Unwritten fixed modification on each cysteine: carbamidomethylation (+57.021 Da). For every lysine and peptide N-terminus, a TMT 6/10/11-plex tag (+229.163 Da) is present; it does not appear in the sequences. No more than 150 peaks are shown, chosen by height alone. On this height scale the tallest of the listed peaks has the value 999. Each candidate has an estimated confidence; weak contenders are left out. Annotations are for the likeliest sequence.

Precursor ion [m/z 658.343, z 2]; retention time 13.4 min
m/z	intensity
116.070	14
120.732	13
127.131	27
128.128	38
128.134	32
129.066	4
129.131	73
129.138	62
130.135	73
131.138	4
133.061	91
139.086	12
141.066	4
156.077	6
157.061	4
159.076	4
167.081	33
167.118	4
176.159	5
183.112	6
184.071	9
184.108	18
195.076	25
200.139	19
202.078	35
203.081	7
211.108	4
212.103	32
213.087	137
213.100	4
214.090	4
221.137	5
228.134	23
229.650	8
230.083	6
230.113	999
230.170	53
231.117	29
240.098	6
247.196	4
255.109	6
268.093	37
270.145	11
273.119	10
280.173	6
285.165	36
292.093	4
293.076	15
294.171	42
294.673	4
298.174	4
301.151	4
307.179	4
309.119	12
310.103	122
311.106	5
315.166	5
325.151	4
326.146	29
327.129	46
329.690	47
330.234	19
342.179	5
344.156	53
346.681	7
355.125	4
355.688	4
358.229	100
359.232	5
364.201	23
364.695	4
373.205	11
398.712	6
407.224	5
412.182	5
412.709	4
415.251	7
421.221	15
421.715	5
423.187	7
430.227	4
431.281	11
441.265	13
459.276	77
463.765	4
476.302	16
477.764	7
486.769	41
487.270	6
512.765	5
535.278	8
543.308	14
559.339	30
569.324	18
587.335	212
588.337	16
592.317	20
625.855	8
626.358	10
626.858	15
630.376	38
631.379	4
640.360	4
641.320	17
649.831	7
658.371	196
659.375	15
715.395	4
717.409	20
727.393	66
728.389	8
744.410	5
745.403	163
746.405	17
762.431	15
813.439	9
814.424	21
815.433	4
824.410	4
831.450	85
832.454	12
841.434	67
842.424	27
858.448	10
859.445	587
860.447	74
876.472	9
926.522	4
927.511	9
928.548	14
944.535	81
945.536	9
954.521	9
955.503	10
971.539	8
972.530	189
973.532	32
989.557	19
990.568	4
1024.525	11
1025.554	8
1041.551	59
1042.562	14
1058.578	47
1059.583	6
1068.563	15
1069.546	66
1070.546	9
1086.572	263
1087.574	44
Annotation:
- 133.061: y1
- 230.113: y2
- 344.156: y3
- 358.229: b1
- 459.276: b2
- 587.335: b3
- 745.403: b5
- 859.445: b6
- 972.530: b7
- 1086.572: b8
- 212.103: y2-H2O
- 213.087: y2-NH3
- 326.146: y3-H2O
- 327.129: y3-NH3
- 441.265: b2-H2O
- 569.324: b3-H2O
- 640.360: b4-H2O
- 727.393: b5-H2O
- 841.434: b6-H2O
- 842.424: b6-NH3
- 954.521: b7-H2O
- 955.503: b7-NH3
- 1068.563: b8-H2O
- 1069.546: b8-NH3
- 330.234: a1
- 431.281: a2
- 559.339: a3
- 717.409: a5
- 831.450: a6
- 944.535: a7
- 1058.578: a8
- 649.831: precursor-NH3^2
- 141.066: int AS-H2O
- 159.076: int AS
- 200.139: int NI-CO
- 228.134: int NI
- 255.109: int ASN-H2O
- 273.119: int ASN
- 301.151: int TQA
- 315.166: int SNI
- 342.179: int NIN
- 230.170: tag ion
- 127.131: tag reporter
- 128.128: tag reporter
- 128.134: tag reporter
- 129.131: tag reporter
- 129.138: tag reporter
- 130.135: tag reporter
- 131.138: tag reporter
- 214.090: y2-NH3 isotope
- 231.117: y2 isotope
- 359.232: b1 isotope
- 588.337: b3 isotope
- 746.405: b5 isotope
- 832.454: a6 isotope
- 860.447: b6 isotope
- 945.536: a7 isotope
- 973.532: b7 isotope
- 1059.583: a8 isotope
- 1070.546: b8-NH3 isotope
- 1087.574: b8 isotope
Putative IDs:
- QTQASNINPN - high, 99%
Modified residues: only the fixed ones
Calculated monoisotopic mass: 1314.6731 Da
Intensity explained: 76%
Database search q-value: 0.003
Precursor neutral mass: 1314.671 Da
Order not fixed by the main ion series: A4-S5

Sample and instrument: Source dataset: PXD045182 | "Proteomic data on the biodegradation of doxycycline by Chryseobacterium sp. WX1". Sample: Chryseobacterium sp. P567. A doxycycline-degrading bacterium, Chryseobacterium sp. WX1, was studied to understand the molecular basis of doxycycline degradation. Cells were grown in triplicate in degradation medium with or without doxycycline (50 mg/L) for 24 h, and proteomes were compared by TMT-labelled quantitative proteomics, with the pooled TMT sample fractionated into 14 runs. Experimental condition: strain: WX1; material: cells; time: 24 h; medium: doxycycline degradation medium. The digesting enzyme was trypsin. Acquisition details: instrument Orbitrap Exploris 480, fragmentation HCD.